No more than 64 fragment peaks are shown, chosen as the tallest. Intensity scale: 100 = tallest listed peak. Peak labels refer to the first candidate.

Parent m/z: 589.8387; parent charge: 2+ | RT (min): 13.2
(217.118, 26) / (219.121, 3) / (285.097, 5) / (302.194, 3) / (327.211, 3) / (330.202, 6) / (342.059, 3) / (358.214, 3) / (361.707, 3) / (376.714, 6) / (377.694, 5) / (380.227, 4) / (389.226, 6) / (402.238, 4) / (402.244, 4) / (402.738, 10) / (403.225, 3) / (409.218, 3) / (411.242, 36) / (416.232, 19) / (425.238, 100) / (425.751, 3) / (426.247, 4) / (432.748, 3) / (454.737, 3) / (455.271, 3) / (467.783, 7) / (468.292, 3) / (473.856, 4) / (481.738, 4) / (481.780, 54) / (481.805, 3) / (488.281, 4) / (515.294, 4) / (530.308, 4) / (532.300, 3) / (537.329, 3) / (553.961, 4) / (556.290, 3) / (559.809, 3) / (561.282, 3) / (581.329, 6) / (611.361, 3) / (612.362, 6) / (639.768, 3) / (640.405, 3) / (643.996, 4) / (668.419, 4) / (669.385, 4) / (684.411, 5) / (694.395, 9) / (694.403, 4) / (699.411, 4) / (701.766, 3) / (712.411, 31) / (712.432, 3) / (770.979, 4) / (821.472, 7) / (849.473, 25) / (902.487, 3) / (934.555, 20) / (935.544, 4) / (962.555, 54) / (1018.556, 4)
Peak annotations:
  217.118 y2 +PT
  330.202 y3 +L
  327.211 b3 +VRA
  455.271 b5 +GA
  611.361 b7 +VG
  712.411 b8 +T
  849.473 b9 +H
  425.238 b9++
  962.555 b10 +L
  481.780 b10++
  530.308 b11++ +P
  694.403 b8-H2O
  416.232 b9-H2O++
  684.411 a8
  821.472 a9
  934.555 a10
  581.329 prec-NH3++
  409.218 int. GTHL
Putative peptide: VRAGAVGTHLPT
Probability correct: 99%
Modifications: none; Matched intensity: 64%; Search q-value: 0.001; Organism: Mus musculus; Measured neutral mass: 1177.663 Da; Residues the ladder does not order: V1-A3, G4-A5, V6-G7

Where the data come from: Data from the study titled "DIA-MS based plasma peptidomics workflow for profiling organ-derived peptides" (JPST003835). Sampled organism(s): Mus musculus. Experimental condition: material: pancreas; extract: endogenous peptide extract. The experiment did not involve protease digestion of the sample. Acquisition instrument: timsTOF HT.